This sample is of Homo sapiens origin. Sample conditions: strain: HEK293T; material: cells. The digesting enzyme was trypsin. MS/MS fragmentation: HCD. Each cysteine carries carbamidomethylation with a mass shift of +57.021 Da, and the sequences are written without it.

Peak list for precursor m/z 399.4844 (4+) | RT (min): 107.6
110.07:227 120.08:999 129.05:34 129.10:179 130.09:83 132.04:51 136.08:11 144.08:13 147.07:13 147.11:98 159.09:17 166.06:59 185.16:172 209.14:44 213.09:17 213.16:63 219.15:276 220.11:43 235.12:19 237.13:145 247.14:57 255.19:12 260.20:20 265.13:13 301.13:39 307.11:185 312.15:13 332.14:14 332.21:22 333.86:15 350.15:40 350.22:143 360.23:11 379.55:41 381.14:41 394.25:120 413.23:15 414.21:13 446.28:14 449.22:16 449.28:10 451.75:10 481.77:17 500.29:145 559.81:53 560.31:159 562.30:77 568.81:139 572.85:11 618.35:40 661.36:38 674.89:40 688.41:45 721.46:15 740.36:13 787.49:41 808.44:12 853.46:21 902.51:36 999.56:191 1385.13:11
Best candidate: FVLVHPDVKNWIK, very strong
Modified residues: none; Formula: C78H119N19O17; From protein: Crooked neck-like protein 1 (CRNKL1, Q9BZJ0); Position in protein: 369-381; Species: Homo sapiens; Neutral mass: 1593.908 Da; Order not shown by the fragments: F1-V2
Fragment assignments: Imm-H 110.07; Imm-F 120.08; y1-H2O 129.10; y1-NH3 130.09; y1 147.11; Imm-W 159.09; VL-CO internal 185.16; VH-CO internal 209.14; PD internal 213.09; VL internal 213.16; a2 219.15; HP internal 235.12; VH internal 237.13; b2 247.14; y2 260.20; NW internal 301.13; PDV internal 312.15; y8 3+ 333.86; HPD internal 350.15; LVH internal 350.22; b3 360.23; y9 3+ 379.55; y6 2+ 394.25; NWI internal 414.21; y3 446.28; y7 2+ 451.75; y8 2+ 500.29; y9-H2O 2+ 559.81; y4 560.31; y9 2+ 568.81; y10 2+ 618.35; y11 2+ 674.89; y5 688.41; y6 787.49; b7 808.44; y7 902.51; y8 999.56